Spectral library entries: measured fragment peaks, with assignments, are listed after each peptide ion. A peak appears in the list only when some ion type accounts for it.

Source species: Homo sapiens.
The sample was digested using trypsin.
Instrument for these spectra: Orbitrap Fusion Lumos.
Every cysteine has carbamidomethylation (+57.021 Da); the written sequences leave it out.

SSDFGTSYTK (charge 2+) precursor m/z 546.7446
120.081	30	Imm-F
129.102	69	y1-H2O
130.086	40	y1-NH3
136.075	57	Imm-Y
147.076	62	a2
147.112	97	y1
157.060	28	b2-H2O
175.070	42	b2
248.161	15	y2
272.087	48	b3-H2O
290.098	47	b3
494.221	15	y9-H2O++
498.253	22	y4
537.746	43	precursor-H2O++
599.305	18	y5
656.324	100	y6
803.391	69	y7
918.417	85	y8
Match confidence: 99%